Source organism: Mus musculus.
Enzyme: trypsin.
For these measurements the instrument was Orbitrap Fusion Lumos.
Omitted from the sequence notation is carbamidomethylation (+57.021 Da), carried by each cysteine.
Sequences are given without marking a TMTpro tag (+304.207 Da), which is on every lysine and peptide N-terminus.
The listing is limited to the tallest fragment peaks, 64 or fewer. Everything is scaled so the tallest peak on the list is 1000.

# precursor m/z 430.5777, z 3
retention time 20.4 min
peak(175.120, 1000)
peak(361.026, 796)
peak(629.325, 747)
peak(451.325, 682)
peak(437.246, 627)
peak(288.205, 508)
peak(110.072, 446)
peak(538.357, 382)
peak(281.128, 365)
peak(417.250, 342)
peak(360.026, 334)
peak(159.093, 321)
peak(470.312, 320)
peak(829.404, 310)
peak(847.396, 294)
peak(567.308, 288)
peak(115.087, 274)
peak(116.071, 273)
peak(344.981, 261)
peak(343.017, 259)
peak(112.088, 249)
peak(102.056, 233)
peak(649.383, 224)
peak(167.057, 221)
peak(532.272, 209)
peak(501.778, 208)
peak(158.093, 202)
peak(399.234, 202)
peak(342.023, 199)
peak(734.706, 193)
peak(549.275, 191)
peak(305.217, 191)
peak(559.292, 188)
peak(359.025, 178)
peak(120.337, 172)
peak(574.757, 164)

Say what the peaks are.
- 175.120: y1+
- 629.325: y5+
- 437.246: b5++
- 288.205: y2+
- 417.250: y3+
- 829.404: y7+
- 112.088: imm(R-NH3)
- 102.056: imm(E)
- 532.272: y4+
- 158.093: y1-NH3+
- 399.234: y3-H2O+
- 305.217: whole tag

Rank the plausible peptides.
RAEPDELR, 99%